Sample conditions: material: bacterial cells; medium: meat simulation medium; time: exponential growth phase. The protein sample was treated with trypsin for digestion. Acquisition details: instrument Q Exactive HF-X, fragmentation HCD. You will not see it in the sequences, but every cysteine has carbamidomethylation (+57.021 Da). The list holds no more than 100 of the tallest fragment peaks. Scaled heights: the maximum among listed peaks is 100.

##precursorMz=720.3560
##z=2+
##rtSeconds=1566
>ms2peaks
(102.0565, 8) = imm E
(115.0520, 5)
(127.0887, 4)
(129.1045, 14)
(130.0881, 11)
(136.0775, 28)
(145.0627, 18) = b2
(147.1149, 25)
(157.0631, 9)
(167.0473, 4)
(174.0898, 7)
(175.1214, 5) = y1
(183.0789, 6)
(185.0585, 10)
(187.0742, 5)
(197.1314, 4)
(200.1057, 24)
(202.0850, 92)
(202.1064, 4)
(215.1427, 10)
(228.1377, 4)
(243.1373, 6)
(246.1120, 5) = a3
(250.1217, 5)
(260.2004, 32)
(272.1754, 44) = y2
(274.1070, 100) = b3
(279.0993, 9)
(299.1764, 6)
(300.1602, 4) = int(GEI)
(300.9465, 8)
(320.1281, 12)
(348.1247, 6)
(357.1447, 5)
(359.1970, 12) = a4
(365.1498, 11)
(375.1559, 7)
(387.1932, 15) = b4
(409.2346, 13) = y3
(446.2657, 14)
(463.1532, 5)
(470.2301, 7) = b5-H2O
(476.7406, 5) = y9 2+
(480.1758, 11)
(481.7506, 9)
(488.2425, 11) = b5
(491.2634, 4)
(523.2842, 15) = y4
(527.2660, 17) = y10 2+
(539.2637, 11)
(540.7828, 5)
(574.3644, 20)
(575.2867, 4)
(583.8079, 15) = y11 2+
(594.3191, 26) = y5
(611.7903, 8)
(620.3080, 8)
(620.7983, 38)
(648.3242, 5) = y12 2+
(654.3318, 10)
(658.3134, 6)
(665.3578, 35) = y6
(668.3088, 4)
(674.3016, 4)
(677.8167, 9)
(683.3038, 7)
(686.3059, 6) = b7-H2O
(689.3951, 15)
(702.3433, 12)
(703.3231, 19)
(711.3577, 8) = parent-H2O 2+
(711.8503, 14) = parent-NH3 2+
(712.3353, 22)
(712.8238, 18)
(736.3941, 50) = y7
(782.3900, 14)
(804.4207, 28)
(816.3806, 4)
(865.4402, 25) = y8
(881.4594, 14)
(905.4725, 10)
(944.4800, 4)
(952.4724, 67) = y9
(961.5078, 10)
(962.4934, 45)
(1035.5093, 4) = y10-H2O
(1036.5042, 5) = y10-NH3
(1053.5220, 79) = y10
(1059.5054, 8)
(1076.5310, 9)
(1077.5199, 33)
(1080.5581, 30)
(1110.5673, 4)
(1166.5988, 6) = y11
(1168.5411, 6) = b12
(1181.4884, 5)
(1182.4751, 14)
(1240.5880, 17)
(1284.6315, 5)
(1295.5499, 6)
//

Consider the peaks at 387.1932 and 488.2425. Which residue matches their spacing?
The observed gap, 101.0493, agrees with the residue mass of threonine (T), 101.0477.

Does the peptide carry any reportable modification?
None.

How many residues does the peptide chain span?
Residue count: 14.

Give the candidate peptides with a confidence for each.
SGEITSEAAANHPR
P(correct): 0.99

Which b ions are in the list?
b2, b3, b4, b5 and b12.

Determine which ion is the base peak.
The peak at m/z 274.1070 belongs to b3, i.e. the first 3 residues (SGE), charge 1+.

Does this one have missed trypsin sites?
No, none.